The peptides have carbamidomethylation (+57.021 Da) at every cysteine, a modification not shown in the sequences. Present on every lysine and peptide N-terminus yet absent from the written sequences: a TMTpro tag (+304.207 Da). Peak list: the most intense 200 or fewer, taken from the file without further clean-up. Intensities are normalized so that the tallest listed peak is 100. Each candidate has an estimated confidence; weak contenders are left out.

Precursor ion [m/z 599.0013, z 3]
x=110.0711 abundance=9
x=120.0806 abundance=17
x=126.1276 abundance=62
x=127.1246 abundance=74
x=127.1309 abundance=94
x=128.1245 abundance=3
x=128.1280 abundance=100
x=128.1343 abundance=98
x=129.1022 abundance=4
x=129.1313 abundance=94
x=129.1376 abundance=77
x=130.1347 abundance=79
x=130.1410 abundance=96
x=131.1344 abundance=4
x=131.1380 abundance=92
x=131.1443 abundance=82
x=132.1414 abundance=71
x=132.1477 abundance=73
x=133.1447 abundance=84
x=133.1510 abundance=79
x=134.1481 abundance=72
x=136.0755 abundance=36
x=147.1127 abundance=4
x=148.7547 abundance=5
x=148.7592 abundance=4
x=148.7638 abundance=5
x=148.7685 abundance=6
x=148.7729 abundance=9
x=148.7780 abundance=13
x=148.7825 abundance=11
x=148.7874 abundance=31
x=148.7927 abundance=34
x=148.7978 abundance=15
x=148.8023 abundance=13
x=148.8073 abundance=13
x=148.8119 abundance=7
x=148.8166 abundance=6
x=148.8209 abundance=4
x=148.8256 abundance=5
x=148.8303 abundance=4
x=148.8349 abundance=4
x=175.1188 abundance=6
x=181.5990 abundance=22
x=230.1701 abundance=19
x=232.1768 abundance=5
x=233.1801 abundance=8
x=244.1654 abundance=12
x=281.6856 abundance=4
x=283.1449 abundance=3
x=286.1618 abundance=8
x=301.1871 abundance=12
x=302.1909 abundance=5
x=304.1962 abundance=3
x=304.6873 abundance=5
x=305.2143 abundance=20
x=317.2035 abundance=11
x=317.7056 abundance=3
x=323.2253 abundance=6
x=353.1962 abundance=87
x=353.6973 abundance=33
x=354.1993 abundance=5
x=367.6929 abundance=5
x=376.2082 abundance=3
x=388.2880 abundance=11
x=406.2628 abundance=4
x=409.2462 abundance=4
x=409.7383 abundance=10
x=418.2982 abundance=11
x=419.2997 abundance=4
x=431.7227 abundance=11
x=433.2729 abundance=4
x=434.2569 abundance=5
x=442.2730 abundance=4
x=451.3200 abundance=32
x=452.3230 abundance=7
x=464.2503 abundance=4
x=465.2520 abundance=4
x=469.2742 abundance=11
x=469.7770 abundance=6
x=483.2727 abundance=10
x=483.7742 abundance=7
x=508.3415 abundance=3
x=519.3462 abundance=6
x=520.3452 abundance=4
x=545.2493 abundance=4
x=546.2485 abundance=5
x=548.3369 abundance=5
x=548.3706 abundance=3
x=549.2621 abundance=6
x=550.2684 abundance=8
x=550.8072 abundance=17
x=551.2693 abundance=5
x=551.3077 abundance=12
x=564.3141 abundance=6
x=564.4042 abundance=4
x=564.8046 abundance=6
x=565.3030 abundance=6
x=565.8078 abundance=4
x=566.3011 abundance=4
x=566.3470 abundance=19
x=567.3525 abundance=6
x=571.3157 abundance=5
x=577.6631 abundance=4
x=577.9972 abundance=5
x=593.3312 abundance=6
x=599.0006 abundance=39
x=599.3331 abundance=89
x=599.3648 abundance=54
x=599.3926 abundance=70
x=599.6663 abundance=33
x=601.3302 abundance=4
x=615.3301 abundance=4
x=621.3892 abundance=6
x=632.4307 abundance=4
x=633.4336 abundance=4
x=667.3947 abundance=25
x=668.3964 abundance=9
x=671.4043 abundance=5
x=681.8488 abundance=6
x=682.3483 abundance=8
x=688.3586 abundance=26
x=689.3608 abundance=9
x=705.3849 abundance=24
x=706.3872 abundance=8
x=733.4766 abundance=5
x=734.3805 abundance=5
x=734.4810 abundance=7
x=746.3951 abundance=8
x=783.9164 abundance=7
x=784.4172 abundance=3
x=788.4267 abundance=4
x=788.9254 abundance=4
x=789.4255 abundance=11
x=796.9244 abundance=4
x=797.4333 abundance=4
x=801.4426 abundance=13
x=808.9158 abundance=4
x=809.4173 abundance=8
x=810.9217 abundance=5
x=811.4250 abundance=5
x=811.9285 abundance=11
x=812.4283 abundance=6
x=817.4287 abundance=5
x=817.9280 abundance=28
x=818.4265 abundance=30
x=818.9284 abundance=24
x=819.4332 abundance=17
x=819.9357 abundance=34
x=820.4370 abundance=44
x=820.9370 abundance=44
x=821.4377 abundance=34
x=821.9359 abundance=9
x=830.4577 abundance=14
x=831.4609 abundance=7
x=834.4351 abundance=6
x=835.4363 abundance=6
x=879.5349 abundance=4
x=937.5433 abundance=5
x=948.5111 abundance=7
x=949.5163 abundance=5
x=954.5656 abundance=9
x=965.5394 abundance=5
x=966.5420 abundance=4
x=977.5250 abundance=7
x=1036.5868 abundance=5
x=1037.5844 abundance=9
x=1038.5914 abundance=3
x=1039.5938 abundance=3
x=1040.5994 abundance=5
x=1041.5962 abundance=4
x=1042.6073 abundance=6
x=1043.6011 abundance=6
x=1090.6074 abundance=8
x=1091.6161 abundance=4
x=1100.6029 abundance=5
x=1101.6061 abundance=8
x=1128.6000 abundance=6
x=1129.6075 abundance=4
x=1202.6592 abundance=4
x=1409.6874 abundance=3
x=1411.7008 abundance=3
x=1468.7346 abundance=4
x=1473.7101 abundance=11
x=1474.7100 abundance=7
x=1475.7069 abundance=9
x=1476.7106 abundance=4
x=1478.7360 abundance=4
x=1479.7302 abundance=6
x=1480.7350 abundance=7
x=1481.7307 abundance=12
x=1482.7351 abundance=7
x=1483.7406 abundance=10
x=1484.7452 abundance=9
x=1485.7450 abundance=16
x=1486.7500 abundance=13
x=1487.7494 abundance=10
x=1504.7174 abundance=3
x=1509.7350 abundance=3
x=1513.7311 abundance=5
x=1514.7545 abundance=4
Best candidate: REDIFYTS[Formyl]K [probable]
PTMs: formylation on S8; Bond coverage: 6 of 8; Neutral mass: 1793.982 Da; Order taken from the database: R1-D3
Peaks accounted for:
mz,ion
120.0806,imm. F
126.1276,tag reporter
127.1246,tag reporter
127.1309,tag reporter
128.1245,tag reporter
128.1280,tag reporter
128.1343,tag reporter
129.1313,tag reporter
129.1376,tag reporter
130.1347,tag reporter
130.1410,tag reporter
131.1344,tag reporter
131.1380,tag reporter
131.1443,tag reporter
132.1414,tag reporter
132.1477,tag reporter
133.1447,tag reporter
133.1510,tag reporter
134.1481,tag reporter
136.0755,imm. Y
305.2143,tag ion
353.1962,b3^2
353.6973,b3^2 M+1
354.1993,b3^2 M+2
409.7383,b4^2
451.3200,y1
452.3230,y1 M+1
483.2727,b5^2
483.7742,b5^2 M+1
548.3369,y2-H2O
564.8046,b6^2
565.3030,b6^2 M+1
565.8078,b6^2 M+2
566.3011,b6^2 M+3
566.3470,y2
567.3525,y2 M+1
593.3312,parent-NH3^3
599.0006,parent^3
615.3301,b7^2
667.3947,y3
668.3964,y3 M+1
688.3586,b3-NH3
689.3608,b3-NH3 M+1
705.3849,b3
706.3872,b3 M+1
801.4426,b4-NH3
830.4577,y4
831.4609,y4 M+1
937.5433,a5
948.5111,b5-NH3
949.5163,b5-NH3 M+1
965.5394,b5
966.5420,b5 M+1
977.5250,y5
1090.6074,y6
1091.6161,y6 M+1
1100.6029,a6
1128.6000,b6
1129.6075,b6 M+1

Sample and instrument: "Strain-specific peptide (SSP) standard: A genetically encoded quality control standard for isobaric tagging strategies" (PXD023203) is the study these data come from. Sample species: Mus musculus. Recorded for this sample: material: liver; mixed channels: liver from 8 mouse strains (129S1/SvImJ, A/J, C57BL/6J, CAST/EiJ, NOD/ShiLtJ, NZO/HlLtJ, PWK/PhJ, WSB/EiJ). Digestion was done with trypsin. Spectra from Orbitrap Eclipse, fragmentation method HCD.